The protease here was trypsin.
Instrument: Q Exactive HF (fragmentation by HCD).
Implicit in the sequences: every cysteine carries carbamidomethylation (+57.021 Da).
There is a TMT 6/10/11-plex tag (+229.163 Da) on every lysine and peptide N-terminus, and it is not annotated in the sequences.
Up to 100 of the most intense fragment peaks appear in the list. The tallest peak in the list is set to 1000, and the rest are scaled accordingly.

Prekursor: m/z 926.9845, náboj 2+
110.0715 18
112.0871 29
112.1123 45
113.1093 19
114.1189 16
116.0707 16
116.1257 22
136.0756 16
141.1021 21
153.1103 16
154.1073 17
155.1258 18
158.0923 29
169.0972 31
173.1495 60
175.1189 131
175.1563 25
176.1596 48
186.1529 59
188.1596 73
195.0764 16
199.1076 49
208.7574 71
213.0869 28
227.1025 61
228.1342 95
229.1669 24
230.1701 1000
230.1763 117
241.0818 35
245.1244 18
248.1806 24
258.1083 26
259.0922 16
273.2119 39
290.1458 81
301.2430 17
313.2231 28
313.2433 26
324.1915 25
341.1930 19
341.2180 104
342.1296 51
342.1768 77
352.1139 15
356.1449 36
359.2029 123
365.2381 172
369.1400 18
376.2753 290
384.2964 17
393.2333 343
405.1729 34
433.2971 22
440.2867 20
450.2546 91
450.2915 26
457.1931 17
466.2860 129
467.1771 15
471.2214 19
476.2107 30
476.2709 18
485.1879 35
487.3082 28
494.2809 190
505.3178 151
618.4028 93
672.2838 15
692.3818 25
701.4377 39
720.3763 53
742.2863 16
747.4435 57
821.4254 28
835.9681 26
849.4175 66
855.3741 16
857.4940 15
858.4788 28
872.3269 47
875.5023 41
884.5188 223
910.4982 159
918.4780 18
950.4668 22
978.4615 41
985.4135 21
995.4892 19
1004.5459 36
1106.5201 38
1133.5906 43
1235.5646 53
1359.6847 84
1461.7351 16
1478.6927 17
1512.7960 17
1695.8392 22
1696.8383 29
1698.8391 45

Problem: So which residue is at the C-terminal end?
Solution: Lysine (K)

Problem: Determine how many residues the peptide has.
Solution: 11 residues in total.

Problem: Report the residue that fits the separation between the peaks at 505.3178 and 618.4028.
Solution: For a gap of 113.0850, the match is leucine or isoleucine (L/I), with residue mass 113.0841.

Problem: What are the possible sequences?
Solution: YTPEEEQELEK (confidence 99%)

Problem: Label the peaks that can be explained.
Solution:
  376.2753 y1
  505.3178 y2
  618.4028 y3
  747.4435 y4
  875.5023 y5
  1004.5459 y6
  1133.5906 y7
  1359.6847 y9
  393.2333 b1
  494.2809 b2
  720.3763 b4
  849.4175 b5
  978.4615 b6
  1106.5201 b7
  1235.5646 b8
  487.3082 y2-H2O
  857.4940 y5-H2O
  858.4788 y5-NH3
  476.2709 b2-H2O
  365.2381 a1
  466.2860 a2
  692.3818 a4
  821.4254 a5
  950.4668 a6
  356.1449 int PEE
  457.1931 int TPEE
  485.1879 int PEEE
  742.2863 int PEEEQE
  136.0756 Imm-Y
  230.1701 intact tag

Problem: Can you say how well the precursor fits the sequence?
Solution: The mass error is +2.0 ppm, as the calculated m/z is 926.9827.

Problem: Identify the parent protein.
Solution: Protein ITPRID2 (ITPRID2, P28290), residues 775 to 785.

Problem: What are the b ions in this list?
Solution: b1, b2, b4, b5, b6, b7 and b8.

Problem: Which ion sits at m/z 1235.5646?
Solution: The ion b8 gives the peak at m/z 1235.5646; it corresponds to the first 8 residues (YTPEEEQE), charge 1+.